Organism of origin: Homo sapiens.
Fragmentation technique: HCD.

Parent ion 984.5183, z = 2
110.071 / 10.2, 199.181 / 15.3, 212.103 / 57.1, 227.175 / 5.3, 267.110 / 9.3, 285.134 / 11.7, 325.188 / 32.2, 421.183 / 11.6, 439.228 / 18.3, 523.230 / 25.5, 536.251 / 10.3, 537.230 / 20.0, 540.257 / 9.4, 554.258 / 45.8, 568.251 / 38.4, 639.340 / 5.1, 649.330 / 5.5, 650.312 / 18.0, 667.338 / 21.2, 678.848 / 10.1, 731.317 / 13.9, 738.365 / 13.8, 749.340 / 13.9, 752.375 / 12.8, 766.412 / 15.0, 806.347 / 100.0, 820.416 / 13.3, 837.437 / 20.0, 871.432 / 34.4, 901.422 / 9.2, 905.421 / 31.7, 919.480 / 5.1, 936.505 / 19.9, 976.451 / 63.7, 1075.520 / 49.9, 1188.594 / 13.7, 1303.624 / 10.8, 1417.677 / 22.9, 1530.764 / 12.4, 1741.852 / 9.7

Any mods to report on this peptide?
No modifications to list.

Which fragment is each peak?
523.23,y4
806.35,y7 +GPE
905.42,y8 +V
976.45,y9 +A
1075.52,y10 +V
1188.59,y11 +I
1303.62,y12 +D
1417.68,y13 +N
1530.76,y14 +L
1741.85,y16 +PN
871.43,y16²⁺
227.18,b2 +LL
731.32,y6-H2O
199.18,a2
212.10,internal-PN
267.11,internal-EH
285.13,internal-HF
325.19,internal-LPN
421.18,internal-GPEH
439.23,internal-PNLN
554.26,internal-PNLND
667.34,internal-PNLNDI
110.07,immonium H

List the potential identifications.
LLPNLNDIVAVGPEHFYG - 99%

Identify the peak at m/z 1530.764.
m/z: 1530.764 | Ion: y14 | Description: the last 14 residues (LNDIVAVGPEHFYG), charge 1+